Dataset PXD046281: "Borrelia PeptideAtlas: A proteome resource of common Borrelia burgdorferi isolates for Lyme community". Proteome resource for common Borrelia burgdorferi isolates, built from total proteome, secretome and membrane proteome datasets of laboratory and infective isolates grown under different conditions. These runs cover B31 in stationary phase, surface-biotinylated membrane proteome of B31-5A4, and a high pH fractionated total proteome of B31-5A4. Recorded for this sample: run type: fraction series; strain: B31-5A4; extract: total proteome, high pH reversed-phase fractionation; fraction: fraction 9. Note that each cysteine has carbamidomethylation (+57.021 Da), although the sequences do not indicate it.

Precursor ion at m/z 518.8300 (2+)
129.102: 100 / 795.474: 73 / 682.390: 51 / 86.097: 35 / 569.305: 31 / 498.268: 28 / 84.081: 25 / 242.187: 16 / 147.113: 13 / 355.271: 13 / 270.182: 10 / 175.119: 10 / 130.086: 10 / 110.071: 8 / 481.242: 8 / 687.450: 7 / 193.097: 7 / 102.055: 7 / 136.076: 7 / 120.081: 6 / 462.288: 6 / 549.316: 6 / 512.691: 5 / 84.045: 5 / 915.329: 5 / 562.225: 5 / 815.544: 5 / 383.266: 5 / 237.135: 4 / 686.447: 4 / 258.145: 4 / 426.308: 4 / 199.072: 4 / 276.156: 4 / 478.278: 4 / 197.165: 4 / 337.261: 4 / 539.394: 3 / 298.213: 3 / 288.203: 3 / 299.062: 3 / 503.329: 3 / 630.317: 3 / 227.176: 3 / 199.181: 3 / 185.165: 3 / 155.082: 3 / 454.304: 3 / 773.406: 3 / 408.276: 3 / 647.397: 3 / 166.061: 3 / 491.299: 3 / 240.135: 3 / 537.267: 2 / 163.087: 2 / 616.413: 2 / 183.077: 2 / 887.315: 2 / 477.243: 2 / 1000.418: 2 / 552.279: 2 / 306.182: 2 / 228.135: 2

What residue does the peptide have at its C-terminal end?
K, that is, lysine.

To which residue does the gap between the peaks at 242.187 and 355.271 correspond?
The gap amounts to 113.084; the matching residue is leucine or isoleucine (L/I) at residue mass 113.084.

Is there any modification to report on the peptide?
Yes (phosphorylation on T6).

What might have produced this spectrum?
IKIIKT[+79.9663]IK
Estimated confidence: 0.99

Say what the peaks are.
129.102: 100 [y1-H2O] / 795.474: 73 [y6] / 682.390: 51 [y5] / 86.097: 35 [immonium L/I] / 569.305: 31 [y4] / 498.268: 28 [?] / 84.081: 25 [immonium K-NH3] / 242.187: 16 [b2] / 147.113: 13 [y1] / 355.271: 13 [b3] / 270.182: 10 [?] / 175.119: 10 [?] / 130.086: 10 [y1-NH3] / 110.071: 8 [?] / 481.242: 8 [?] / 687.450: 7 [?] / 193.097: 7 [?] / 102.055: 7 [?] / 136.076: 7 [?] / 120.081: 6 [?] / 462.288: 6 [y7^2] / 549.316: 6 [?] / 512.691: 5 [?] / 84.045: 5 [?] / 915.329: 5 [?] / 562.225: 5 [?] / 815.544: 5 [?] / 383.266: 5 [?] / 237.135: 4 [?] / 686.447: 4 [?] / 258.145: 4 [?] / 426.308: 4 [?] / 199.072: 4 [?] / 276.156: 4 [?] / 478.278: 4 [?] / 197.165: 4 [?] / 337.261: 4 [b3-H2O] / 539.394: 3 [?] / 298.213: 3 [?] / 288.203: 3 [?] / 299.062: 3 [?] / 503.329: 3 [?] / 630.317: 3 [?] / 227.176: 3 [int(II)] / 199.181: 3 [int(II-CO)] / 185.165: 3 [?] / 155.082: 3 [?] / 454.304: 3 [?] / 773.406: 3 [?] / 408.276: 3 [?] / 647.397: 3 [?] / 166.061: 3 [?] / 491.299: 3 [?] / 240.135: 3 [?] / 537.267: 2 [?] / 163.087: 2 [?] / 616.413: 2 [?] / 183.077: 2 [?] / 887.315: 2 [?] / 477.243: 2 [?] / 1000.418: 2 [?] / 552.279: 2 [y4-NH3] / 306.182: 2 [?] / 228.135: 2 [?]

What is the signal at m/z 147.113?
The ion y1 gives the peak at m/z 147.113; it corresponds to the last residue (K), charge 1+.

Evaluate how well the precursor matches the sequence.
Calculation gives m/z 518.8301, hence an error of -0.3 ppm.